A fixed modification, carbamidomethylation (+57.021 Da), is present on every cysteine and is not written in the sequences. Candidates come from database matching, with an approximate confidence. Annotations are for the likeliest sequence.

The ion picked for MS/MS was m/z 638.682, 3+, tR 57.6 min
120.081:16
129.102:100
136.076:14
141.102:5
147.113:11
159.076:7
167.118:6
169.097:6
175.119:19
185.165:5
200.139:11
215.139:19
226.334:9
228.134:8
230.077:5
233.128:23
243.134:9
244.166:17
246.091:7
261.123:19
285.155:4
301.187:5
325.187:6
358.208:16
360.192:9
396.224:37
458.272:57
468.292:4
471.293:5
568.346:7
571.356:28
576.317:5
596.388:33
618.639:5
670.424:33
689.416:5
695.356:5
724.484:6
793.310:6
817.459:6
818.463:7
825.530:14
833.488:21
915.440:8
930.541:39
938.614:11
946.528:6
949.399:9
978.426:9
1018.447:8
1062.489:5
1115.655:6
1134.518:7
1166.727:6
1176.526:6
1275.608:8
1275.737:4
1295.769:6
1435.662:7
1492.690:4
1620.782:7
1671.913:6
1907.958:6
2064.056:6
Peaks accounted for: y1-H2O 129.102, y5 596.388, a2 215.139, imm F 120.081, y7 825.530, y8 938.614, y1 147.113, b2 243.134, y10 1166.727, y6 724.484, y14 1671.913, y11 1295.769
Plausible peptides:
#1 IEDNFEDIITKPPVRK (99%)
PTMs: none | Elemental formula: C86H140N22O27 | Monoisotopic mass: 1913.0258 Da | Bond coverage: 8 of 15 | Source protein: Cytoplasmic dynein 1 light intermediate chain 1 (Dync1li1, Q9QXU8) | Taxon: Rattus norvegicus | Neutral mass: 1913.024 Da | Stretches of unproven order: I1-E2, D3-F5, D7-I8, P12-R15

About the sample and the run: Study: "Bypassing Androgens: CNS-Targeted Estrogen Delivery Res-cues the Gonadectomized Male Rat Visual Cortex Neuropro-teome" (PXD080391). The sample was taken from Rattus norvegicus. The sample: strain: Brown Norway; material: visual cortex. The peptides result from digestion with trypsin. These spectra were measured on Orbitrap Exploris 480.